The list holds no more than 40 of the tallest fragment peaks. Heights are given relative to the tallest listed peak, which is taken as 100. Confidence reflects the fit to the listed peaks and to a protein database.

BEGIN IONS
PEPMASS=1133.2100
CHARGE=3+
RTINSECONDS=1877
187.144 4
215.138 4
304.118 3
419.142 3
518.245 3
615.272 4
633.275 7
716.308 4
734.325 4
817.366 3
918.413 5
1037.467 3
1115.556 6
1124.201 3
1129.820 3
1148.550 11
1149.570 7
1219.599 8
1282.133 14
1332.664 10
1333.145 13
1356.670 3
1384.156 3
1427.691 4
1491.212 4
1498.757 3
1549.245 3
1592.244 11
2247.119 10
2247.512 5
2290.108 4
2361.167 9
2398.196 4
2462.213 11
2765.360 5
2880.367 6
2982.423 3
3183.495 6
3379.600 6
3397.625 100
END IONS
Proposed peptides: {"TISDTDTTTTAM[Oxidation]AVFEVVAAHAPNEEYIVER": "90%"}
Modifications: oxidation on M12; Chemical formula: C146H229N37O54S; Matched intensity: 79%; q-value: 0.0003; Residues the ladder does not order: T1-I2, S3-D4, M12-V18, P23-R31
Annotation: a2 187.144, b2 215.138, int(SDT) 304.118, int(SDTD) 419.142, b5 518.245, b6-H2O 615.272, b6 633.275, b7-H2O 716.308, b7 734.325, b8-H2O 817.366, b9-H2O 918.413, b10 1037.467, y9 1148.550, y10 1219.599, y23(2+) 1282.133, y24(2+) 1332.664, y11 1356.670, y12 1427.691, y27(2+) 1491.212, y13 1498.757, y29(2+) 1592.244, y20 2290.108, y21 2361.167, y22 2462.213, y25 2765.360, y26 2880.367, y29 3183.495, precursor 3397.625

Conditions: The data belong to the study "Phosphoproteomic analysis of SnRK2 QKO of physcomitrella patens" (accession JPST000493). Experimental condition: organism: Physcomitrella patens. Cleavage enzyme: trypsin. The instrument was TripleTOF 5600.